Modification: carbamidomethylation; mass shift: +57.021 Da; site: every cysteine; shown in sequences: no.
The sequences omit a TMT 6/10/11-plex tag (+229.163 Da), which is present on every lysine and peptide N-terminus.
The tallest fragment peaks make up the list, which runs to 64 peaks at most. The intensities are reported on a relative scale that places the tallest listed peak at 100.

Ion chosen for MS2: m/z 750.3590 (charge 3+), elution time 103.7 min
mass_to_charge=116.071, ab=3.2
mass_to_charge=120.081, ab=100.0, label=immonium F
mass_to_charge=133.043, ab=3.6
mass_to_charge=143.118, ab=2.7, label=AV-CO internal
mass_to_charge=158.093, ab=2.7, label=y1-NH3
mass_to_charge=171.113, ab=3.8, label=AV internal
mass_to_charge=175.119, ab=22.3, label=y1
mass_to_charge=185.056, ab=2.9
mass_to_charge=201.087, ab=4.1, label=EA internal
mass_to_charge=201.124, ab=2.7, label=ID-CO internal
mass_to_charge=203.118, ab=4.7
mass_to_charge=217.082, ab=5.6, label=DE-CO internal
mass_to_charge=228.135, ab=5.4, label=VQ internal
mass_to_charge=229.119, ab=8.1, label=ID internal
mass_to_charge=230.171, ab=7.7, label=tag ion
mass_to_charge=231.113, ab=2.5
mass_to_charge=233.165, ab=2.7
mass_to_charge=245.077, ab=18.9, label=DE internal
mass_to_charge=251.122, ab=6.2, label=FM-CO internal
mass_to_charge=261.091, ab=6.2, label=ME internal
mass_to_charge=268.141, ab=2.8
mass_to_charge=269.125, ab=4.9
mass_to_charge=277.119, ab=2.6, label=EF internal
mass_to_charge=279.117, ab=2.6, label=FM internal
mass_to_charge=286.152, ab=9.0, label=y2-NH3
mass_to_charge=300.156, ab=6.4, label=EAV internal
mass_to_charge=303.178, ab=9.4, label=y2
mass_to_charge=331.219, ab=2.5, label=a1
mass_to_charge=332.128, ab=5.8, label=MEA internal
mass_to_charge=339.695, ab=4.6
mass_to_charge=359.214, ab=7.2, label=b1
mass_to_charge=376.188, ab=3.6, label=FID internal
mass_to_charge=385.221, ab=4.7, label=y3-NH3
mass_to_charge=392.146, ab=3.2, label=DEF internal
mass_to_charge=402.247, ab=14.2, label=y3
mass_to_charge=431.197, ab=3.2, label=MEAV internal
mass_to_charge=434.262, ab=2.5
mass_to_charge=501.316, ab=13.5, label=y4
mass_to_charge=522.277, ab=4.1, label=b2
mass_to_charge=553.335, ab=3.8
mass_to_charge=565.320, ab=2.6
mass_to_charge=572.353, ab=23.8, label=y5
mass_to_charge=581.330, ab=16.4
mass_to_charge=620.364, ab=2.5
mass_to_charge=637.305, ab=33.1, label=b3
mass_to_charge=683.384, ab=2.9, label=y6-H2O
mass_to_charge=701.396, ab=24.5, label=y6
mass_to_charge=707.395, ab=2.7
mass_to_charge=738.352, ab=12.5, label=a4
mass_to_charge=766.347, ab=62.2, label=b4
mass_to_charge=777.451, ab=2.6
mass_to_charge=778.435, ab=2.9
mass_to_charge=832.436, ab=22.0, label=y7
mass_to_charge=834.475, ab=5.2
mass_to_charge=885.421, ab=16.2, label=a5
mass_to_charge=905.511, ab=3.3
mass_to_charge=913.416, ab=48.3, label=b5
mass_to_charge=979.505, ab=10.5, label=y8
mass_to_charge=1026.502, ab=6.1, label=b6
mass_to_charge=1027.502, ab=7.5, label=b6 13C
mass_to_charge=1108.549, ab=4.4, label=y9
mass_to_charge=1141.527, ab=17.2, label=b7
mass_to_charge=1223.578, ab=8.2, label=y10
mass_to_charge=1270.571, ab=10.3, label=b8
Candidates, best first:
#1 EYDEFIDEFMEAVVQR: 99%
Modifications: only the fixed ones
Calculated monoisotopic mass: 2248.0561 Da
Error: -0.4 ppm
Share of listed intensity explained: 89%
Bonds covered: 15 of 15
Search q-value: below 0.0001
Protein: Malic enzyme (Men-b, E1JIZ4)
Location: 258-273
Residues the ladder does not order: none

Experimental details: Organism of origin: Drosophila melanogaster. Recorded for this sample: extract: iPOND streptavidin pull-down of EdU-labelled nascent chromatin; multiplexed conditions: EdU pulse and thymidine chase replicates. Cleavage enzyme: trypsin. Fragmentation | HCD.